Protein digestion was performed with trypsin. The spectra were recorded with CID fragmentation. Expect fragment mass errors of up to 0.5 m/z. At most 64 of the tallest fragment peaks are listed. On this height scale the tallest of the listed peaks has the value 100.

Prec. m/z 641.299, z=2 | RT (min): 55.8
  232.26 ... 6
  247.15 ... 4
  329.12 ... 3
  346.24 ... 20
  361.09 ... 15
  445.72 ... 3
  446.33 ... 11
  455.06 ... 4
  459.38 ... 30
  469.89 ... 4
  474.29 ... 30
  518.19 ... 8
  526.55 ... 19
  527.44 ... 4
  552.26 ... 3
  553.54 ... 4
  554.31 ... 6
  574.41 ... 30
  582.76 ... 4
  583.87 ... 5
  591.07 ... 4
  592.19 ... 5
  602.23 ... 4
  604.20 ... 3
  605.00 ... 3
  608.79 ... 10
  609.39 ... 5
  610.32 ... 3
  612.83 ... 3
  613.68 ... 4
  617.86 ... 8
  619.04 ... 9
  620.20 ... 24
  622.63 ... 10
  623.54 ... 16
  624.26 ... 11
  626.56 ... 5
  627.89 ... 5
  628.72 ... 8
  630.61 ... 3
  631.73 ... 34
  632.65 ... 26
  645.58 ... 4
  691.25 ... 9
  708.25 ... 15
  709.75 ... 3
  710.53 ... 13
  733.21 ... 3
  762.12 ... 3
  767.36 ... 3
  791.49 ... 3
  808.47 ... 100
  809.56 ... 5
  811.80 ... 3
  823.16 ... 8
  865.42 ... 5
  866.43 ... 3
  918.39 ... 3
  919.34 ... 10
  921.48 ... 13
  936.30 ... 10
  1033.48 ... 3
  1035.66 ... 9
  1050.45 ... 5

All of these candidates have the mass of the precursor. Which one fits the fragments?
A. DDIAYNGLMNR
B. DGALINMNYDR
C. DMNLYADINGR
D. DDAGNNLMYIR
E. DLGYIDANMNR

DMNLYADINGR, choice C. Matching b and y ions: 3 for A, 2 for B, 17 for C, 4 for D and 4 for E.

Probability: 99%
Ions assigned: y2+ (232.26) | b2+ (247.15) | y3-NH3+ (329.12) | y3+ (346.24) | b3+ (361.09) | a4+ (446.33) | y4+ (459.38) | b4+ (474.29) | y5+ (574.41) | y10++ (583.87) | b5-NH3+ (620.20) | b6-NH3+ (691.25) | b6+ (708.25) | y7-NH3+ (791.49) | y7+ (808.47) | y7+ 13C (809.56) | b7+ (823.16) | b8-H2O+ (918.39) | b8-NH3+ (919.34) | y8+ (921.48) | b8+ (936.30) | b9-NH3+ (1033.48) | y9+ (1035.66) | b9+ (1050.45)